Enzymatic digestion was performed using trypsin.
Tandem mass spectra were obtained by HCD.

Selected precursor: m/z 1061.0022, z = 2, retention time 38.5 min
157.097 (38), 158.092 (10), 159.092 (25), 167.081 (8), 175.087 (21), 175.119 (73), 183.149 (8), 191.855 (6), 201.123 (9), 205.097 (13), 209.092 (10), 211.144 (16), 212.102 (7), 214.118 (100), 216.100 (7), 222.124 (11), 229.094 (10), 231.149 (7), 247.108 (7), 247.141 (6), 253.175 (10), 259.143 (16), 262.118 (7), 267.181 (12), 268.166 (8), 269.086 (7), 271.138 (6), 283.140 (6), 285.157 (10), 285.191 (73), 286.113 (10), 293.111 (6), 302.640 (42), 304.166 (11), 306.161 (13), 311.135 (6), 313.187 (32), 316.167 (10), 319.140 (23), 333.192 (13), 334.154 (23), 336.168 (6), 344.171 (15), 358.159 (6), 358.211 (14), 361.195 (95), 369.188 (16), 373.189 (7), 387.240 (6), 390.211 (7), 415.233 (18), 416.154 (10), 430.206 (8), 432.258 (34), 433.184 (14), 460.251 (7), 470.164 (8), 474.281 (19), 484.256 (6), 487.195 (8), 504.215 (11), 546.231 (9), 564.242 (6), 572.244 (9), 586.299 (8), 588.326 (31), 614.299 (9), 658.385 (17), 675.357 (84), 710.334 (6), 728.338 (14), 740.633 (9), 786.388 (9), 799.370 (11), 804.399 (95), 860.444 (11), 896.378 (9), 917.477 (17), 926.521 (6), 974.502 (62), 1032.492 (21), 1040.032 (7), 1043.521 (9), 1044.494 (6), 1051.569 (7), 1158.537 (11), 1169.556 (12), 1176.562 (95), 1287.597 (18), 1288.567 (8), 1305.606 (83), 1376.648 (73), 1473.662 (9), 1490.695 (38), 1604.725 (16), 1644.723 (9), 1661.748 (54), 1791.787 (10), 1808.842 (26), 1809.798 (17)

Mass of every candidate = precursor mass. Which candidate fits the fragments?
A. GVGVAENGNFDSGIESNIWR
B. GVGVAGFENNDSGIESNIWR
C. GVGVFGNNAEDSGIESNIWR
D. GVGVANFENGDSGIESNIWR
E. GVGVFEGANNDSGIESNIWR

Candidate C.

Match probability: 99%
Annotated peaks: y1 (175.119) | y2 (361.195) | y3 (474.281) | y4 (588.326) | y5 (675.357) | y6 (804.399) | y7 (917.477) | y8 (974.502) | y10 (1176.562) | y11 (1305.606) | y12 (1376.648) | y13 (1490.695) | y14 (1604.725) | y15 (1661.748) | y19²⁺ (1032.492) | b2 (157.097) | b3 (214.118) | b4 (313.187) | b5 (460.251) | y1-NH3 (158.092) | y2-NH3 (344.171) | y6-H2O (786.388) | y9-H2O (1043.521) | y11-H2O (1287.597) | y11-NH3 (1288.567) | y13-NH3 (1473.662) | y15-NH3 (1644.723) | y16-NH3 (1791.787) | b7-NH3 (614.299) | b8-NH3 (728.338) | b9-NH3 (799.370) | a4 (285.191) | a5 (432.258) | int FG (205.097) | int NN (229.094) | int GNN (286.113) | int GVF (304.166) | int FGN (319.140) | int FGNN (433.184) | imm W (159.092)